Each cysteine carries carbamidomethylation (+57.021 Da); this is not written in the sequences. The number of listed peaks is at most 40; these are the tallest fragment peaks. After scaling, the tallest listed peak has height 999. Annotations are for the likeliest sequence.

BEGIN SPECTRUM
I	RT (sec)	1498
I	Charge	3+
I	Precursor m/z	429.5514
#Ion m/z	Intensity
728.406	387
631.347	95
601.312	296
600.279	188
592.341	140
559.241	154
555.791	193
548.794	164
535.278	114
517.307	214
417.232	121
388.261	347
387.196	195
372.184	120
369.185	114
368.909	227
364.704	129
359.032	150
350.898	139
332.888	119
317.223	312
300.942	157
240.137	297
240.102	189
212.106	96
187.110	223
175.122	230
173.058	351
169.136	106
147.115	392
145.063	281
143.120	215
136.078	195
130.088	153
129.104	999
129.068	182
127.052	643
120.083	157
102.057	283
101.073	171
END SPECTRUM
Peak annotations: {"y1 +K": 147.115, "y3 +GL": 317.223, "y4 +A": 388.261, "y5 +E": 517.307, "y6 +N": 631.347, "y7 +P": 728.406, "y7(2+)": 364.704, "b2 +GD": 173.058, "b5 +EKE": 559.241, "y1-H2O": 129.104, "y1-NH3": 130.088, "y10-H2O(2+)": 548.794, "a2": 145.063, "int. EKE-H2O": 369.185, "int. EKE": 387.196, "imm E": 102.057}
Assignment: GDEKEPNEAGLK 0.99
Modifications: none
Formula: C53H87N15O22
Error: +13.5 ppm
Source protein: 6-phospho-beta-glucosidase (RAK27_03110, A0AAW9K2G9)
Protein positions: 104-115
Species: Carnobacterium maltaromaticum

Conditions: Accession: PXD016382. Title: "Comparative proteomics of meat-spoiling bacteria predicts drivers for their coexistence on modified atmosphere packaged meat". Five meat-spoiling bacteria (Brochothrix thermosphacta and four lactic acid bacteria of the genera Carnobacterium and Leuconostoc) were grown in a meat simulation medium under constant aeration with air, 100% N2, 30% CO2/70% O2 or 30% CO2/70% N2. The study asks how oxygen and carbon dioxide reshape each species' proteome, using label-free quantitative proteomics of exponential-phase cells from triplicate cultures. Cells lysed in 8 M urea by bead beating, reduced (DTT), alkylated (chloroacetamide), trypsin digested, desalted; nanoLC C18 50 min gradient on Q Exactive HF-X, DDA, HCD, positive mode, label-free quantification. Recorded for this sample: material: bacterial cells; medium: meat simulation medium; time: exponential growth phase. enzyme=trypsin. Instrument: Q Exactive HF-X; fragmentation: HCD.